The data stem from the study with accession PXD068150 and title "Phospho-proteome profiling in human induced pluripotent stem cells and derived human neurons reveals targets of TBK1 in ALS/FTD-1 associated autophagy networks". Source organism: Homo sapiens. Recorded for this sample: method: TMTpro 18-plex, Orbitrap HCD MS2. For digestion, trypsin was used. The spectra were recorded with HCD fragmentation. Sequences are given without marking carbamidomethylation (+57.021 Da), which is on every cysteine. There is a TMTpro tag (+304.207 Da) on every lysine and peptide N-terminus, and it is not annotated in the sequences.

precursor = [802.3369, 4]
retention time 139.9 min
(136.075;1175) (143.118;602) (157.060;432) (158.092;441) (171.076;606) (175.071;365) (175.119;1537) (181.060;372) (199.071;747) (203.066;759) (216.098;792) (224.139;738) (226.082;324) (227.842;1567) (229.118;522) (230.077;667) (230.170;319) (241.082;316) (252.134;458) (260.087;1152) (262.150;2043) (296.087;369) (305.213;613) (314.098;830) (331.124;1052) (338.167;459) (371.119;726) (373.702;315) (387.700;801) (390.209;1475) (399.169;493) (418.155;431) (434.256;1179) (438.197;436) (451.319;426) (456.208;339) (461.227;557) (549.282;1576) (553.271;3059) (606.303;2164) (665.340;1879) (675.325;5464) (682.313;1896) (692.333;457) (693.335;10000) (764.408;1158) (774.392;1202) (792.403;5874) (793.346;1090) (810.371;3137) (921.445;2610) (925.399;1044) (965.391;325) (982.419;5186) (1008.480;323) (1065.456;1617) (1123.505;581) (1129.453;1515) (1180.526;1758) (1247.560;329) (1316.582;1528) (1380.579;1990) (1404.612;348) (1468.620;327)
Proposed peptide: EN(deam)GSVESDGLTNDSSS(ph)LM(ox)GDQEYQSR
Certainty: 90%
Could also be: none in contention
Modified residues: deamidation on N2, phosphorylation on S16 and oxidation on M18
Molecular formula: C118[13C]7H198N33[15N]2O59PS
Calculated mass: 3205.3203 Da
Intensity explained: 80%
Cleavages seen: 18 of 25
Species: Homo sapiens
Precursor neutral mass: 3205.318 Da
Stretches of unproven order: L10-L17
Marked peaks:
136.08: imm. Y
157.06: internal SS-H2O
158.09: y1-NH3
175.07: internal SS
175.12: y1
203.07: internal SD
216.10: internal TN
229.12: internal VE
230.08: internal ND
260.09: internal N(deam)GS
262.15: y2
305.21: whole tag
331.12: internal TND
390.21: y3
418.16: internal TNDS
434.26: b1
549.28: b2
553.27: y4
606.30: b3
665.34: a4
675.33: b4-H2O
682.31: y5
693.34: b4
764.41: a5
774.39: b5-H2O
792.40: b5
793.35: y6-NH3
810.37: y6
921.45: b6
925.40: y7
965.39: y8-NH3
982.42: y8
1008.48: b7
1065.46: y9-CH4SO
1123.51: b8
1129.45: y9
1180.53: b9